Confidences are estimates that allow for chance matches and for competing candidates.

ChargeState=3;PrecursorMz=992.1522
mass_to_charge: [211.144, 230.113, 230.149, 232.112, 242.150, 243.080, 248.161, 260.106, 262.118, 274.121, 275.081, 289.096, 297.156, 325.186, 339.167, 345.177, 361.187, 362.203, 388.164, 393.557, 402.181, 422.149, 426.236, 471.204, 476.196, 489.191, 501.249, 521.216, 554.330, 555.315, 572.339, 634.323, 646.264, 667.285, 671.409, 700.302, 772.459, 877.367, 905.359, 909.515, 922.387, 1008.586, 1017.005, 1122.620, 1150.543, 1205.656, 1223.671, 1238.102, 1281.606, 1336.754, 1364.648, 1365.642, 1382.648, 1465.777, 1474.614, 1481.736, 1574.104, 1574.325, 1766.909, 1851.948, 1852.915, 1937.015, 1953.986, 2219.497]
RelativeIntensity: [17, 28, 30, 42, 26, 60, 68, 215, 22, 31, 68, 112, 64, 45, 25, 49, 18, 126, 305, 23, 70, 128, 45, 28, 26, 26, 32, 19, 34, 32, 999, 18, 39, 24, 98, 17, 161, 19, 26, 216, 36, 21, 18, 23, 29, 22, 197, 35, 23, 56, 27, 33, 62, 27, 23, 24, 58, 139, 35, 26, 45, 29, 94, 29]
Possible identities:
1. VC[Carbamidomethyl]QLC[Carbamidomethyl]NFVTSGNEEITNVHTVPINTK (prob. 0.99)
Modifications: carbamidomethylation on C2 and carbamidomethylation on C5; Formula: C126H204N36O43S2; Monoisotopic mass: 2973.4324 Da; Mass error: +0.8 ppm; Protein's organism: Schistosoma mansoni; Precursor neutral mass: 2973.435 Da; Order taken from the database: V1-C2, C5-F7, T9-E14, P22-I23, T25-K26
Assignments: y5 at 572.339, b3 at 388.164, y8 at 909.515, b2 at 260.106, y11 at 1223.671, y7 at 772.459, C[Carbamidomethyl]NF internal at 422.149, y3 at 362.203, C[Carbamidomethyl]Q internal at 289.096, y6 at 671.409, y18 at 1953.986, C[Carbamidomethyl]QL internal at 402.181, C[Carbamidomethyl]N internal at 275.081, y2 at 248.161, y12 at 1336.754, y3-17 at 345.177, PINT internal at 426.236, PIN internal at 325.186, a2 at 232.112, b7 at 922.387, y5-18 at 554.330, y5-17 at 555.315, b4 at 501.249, LC[Carbamidomethyl] internal at 274.121, y2-18 at 230.149, b7-17 at 905.359, QL internal at 242.150, y10 at 1122.620, y11-18 at 1205.656, NF internal at 262.118, y9 at 1008.586, C[Carbamidomethyl]NFV internal at 521.216, NFV internal at 361.187, PI internal at 211.144

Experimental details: This sample is of Schistosoma mansoni origin. Cleavage enzyme: trypsin.